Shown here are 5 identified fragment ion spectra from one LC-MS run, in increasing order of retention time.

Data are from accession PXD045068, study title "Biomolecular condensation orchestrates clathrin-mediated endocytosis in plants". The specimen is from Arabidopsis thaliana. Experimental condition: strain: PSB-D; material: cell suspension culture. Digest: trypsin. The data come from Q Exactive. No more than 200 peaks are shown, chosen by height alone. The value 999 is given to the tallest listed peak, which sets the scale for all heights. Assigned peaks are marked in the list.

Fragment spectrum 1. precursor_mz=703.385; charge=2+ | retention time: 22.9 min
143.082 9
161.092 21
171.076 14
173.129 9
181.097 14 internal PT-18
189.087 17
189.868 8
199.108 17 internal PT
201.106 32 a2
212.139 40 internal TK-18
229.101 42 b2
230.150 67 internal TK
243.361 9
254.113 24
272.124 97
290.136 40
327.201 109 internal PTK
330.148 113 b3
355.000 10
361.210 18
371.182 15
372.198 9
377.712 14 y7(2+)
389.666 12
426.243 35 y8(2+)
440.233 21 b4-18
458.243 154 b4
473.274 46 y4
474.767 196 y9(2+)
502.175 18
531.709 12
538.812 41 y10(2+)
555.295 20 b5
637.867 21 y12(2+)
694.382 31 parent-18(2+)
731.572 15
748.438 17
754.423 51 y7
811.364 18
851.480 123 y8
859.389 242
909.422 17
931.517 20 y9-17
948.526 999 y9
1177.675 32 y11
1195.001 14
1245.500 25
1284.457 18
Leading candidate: MPTKPPPPSQAVR (near certain)
Share of listed intensity explained: 76%; Bonds covered: 7 of 12; Residues whose order the peaks leave open: P7-S9, Q10-R13

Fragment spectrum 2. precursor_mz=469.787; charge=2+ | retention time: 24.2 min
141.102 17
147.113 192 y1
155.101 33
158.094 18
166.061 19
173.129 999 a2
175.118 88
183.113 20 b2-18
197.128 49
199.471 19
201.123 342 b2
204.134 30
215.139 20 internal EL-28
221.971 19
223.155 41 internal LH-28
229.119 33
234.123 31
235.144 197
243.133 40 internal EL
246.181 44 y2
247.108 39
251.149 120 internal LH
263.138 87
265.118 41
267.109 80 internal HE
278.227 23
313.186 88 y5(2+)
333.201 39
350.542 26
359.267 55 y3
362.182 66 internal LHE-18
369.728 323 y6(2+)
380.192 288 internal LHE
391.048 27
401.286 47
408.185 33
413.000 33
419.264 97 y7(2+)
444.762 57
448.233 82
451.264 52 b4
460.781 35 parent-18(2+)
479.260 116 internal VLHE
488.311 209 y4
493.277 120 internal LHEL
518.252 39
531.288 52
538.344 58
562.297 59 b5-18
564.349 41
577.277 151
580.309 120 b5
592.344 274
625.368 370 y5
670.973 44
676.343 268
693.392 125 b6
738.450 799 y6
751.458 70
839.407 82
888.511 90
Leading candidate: TVLHELVK (near certain)
Share of listed intensity explained: 68%; Bonds covered: 7 of 7; Residues whose order the peaks leave open: none
Another precursor seems to contribute: VYVEAMAR (2+), giving y1 (175.118); b2 (263.138); y4 (448.233); y5 (577.277); y6 (676.343); y7 (839.407)

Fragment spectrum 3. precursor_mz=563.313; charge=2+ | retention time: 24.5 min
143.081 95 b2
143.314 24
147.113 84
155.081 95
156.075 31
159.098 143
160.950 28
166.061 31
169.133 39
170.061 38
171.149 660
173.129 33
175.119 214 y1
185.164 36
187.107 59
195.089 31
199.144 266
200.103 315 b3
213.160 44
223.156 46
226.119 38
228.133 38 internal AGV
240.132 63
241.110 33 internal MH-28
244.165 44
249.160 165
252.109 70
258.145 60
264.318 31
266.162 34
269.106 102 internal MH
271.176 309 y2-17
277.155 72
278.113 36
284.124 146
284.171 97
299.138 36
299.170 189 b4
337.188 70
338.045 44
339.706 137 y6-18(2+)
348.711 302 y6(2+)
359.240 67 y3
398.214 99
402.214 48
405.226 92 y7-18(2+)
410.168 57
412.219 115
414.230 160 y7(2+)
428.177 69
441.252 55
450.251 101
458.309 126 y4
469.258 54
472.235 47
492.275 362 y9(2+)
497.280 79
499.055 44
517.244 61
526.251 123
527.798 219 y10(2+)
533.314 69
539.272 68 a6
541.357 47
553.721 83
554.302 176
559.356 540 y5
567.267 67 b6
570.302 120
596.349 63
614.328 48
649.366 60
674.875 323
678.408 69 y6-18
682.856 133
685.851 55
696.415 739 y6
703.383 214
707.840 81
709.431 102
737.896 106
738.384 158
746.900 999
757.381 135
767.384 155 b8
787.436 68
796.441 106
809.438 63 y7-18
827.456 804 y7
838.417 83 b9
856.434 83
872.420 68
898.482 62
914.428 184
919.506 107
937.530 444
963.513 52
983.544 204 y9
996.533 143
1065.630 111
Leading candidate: AAGVMHTVALR (near certain)
Share of listed intensity explained: 41%; Bonds covered: 10 of 10; Residues whose order the peaks leave open: none

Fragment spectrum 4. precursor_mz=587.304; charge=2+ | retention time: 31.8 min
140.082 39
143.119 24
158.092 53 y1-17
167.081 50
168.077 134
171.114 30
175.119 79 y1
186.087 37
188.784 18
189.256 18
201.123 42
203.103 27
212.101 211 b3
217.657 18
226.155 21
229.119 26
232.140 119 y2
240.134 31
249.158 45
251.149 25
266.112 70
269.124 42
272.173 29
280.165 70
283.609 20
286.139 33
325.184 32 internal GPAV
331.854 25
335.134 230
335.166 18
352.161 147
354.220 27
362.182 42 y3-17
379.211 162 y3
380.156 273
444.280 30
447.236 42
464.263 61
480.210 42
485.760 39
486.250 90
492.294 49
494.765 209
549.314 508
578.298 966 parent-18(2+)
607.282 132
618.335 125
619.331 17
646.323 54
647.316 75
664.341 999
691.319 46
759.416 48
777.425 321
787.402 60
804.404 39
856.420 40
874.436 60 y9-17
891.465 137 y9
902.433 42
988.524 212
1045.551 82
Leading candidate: GGPAVTPAGSFGR (very likely)
Share of listed intensity explained: 27%; Bonds covered: 5 of 12; Residues whose order the peaks leave open: G1-P3, V5-S10

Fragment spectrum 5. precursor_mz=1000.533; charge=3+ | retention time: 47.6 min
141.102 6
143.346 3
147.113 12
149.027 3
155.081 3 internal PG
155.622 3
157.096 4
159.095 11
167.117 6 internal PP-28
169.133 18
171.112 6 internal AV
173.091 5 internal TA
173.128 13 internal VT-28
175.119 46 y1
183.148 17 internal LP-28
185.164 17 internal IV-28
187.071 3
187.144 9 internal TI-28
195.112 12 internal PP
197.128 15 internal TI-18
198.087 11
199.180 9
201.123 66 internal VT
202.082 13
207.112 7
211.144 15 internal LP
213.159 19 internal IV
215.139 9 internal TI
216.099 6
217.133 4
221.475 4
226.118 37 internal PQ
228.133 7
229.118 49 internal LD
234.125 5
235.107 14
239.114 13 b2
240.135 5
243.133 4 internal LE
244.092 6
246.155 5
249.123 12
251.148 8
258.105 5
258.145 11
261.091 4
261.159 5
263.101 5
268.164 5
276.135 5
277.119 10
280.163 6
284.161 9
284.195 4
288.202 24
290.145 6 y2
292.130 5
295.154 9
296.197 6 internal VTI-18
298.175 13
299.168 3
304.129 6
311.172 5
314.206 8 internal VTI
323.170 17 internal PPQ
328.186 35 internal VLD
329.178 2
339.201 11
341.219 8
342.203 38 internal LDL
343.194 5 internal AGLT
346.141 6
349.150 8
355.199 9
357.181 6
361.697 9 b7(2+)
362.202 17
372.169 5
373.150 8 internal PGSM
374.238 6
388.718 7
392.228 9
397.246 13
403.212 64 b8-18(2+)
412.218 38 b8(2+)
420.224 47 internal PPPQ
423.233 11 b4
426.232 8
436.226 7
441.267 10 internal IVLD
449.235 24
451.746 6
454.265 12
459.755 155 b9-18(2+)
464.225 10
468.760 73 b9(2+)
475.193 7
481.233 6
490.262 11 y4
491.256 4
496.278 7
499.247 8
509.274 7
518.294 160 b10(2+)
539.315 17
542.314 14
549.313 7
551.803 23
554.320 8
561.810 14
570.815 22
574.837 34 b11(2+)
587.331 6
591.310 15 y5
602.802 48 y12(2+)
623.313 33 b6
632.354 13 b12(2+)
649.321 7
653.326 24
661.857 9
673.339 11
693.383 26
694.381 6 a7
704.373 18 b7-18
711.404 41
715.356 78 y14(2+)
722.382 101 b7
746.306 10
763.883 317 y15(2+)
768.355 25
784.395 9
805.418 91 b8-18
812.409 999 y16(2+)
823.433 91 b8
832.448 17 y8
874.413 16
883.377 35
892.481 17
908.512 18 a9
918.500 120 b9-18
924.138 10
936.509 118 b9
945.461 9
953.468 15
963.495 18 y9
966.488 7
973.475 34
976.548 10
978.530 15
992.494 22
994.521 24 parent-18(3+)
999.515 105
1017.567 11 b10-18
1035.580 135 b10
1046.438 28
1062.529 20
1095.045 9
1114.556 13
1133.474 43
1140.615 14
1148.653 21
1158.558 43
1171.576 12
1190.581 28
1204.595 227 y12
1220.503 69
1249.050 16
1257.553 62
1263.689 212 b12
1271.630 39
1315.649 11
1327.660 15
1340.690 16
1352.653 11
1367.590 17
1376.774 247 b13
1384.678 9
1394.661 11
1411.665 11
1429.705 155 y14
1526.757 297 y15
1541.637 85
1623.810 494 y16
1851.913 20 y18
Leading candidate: HTALEAVTIVLDLPPPQPGSMAGLTSIDR (near certain)
Share of listed intensity explained: 75%; Bonds covered: 19 of 28; Residues whose order the peaks leave open: H1-T2, A3-L4, E5-A6, P16-Q17, P18-S20, A22-L24, S26-I27